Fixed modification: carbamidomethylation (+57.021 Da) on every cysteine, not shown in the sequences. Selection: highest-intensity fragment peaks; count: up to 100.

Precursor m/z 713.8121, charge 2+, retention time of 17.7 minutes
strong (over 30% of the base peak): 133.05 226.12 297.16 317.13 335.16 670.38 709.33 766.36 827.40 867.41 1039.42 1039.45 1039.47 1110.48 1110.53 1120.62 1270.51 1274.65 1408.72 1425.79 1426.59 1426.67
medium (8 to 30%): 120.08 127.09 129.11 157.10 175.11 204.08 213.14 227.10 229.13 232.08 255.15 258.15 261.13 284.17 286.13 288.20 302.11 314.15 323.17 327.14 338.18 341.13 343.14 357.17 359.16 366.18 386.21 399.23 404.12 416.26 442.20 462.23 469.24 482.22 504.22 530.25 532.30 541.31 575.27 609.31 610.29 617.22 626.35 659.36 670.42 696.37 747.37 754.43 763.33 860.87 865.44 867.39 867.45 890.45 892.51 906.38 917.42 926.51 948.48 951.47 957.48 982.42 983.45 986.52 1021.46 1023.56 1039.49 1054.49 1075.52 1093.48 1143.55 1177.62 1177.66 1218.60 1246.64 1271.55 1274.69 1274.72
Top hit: GVCAGDTGGGLFCR
P(correct): 99%
Chemical formula: C57H91N19O20S2 | Precursor mass error: -2.3 ppm | Protein match: Serine protease 28 (TcWFU_010479, A0ABR4Q163) | Protein positions: 422-435 | Observed mass: 1425.610 Da
Fragment matches:
867.41 y8
766.36 y7
1039.47 y10
317.13 b3
1270.51 y12
335.16 y2
482.22 y3
982.42 y9
1093.48 y11-NH3
1021.46 y10-H2O
120.08 imm F
157.10 b2

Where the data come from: Sample origin: Taenia hydatigena. Cleavage enzyme: trypsin. Acquired on TripleTOF 5600.